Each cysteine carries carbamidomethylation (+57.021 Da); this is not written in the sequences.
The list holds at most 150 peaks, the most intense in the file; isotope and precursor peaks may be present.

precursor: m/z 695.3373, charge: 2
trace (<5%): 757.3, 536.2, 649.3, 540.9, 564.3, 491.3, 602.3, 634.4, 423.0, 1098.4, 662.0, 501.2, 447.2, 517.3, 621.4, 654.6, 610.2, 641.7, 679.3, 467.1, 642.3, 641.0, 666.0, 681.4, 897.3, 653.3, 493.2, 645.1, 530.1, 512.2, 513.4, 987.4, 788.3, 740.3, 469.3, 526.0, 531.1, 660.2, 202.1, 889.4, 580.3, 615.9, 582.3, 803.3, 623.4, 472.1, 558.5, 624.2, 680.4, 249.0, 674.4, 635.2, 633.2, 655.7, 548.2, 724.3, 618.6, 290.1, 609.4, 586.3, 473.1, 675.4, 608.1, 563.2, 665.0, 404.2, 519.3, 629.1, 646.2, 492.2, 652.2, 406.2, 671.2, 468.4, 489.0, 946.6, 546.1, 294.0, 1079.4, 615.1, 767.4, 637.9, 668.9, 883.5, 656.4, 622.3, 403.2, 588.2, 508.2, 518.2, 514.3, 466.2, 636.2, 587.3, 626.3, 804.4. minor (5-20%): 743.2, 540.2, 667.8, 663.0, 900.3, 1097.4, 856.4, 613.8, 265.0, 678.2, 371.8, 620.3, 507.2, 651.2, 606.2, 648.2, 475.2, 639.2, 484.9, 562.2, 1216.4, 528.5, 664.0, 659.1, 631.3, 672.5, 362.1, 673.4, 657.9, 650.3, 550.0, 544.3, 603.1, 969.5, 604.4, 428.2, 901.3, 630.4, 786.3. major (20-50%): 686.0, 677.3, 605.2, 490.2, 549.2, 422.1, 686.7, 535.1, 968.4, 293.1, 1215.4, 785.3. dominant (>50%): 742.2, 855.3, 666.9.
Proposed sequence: YEEILHDSLDR (firm, 99%)
Precursor mass error: +2.0 ppm; Share of listed intensity explained: 55%; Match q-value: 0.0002; Measured neutral mass: 1388.660 Da
Peak assignments:
m/z 265.0: a2
m/z 290.1: y2
m/z 293.1: b2
m/z 371.8: y6^2+
m/z 403.2: y3
m/z 404.2: b3-H2O
m/z 422.1: b3
m/z 423.0: b3 iso1
m/z 484.9: y8^2+
m/z 490.2: y4
m/z 491.3: y4 iso1
m/z 507.2: a4
m/z 535.1: b4
m/z 536.2: b4 iso1
m/z 540.2: y9-H2O^2+
m/z 549.2: y9^2+
m/z 588.2: y5-NH3
m/z 605.2: y5
m/z 606.2: y5 iso1
m/z 613.8: y10^2+
m/z 620.3: a5
m/z 648.2: b5
m/z 649.3: b5 iso1
m/z 686.0: precursor-H2O^2+
m/z 724.3: y6-H2O
m/z 742.2: y6
m/z 743.2: y6 iso1
m/z 767.4: b6-H2O
m/z 785.3: b6
m/z 786.3: b6 iso1
m/z 855.3: y7
m/z 856.4: y7 iso1
m/z 900.3: b7
m/z 901.3: b7 iso1
m/z 968.4: y8
m/z 969.5: y8 iso1
m/z 987.4: b8
m/z 1097.4: y9
m/z 1098.4: y9 iso1
m/z 1215.4: b10
m/z 1216.4: b10 iso1

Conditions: Sample details: run type: standard; material: synthetic tryptic peptide pool. The peptide ions were fragmented by CID; the mass spectrometer was Orbitrap Fusion ETD. Low-resolution MS/MS; allow 0.5 m/z on fragment masses. Material: synthetic peptides.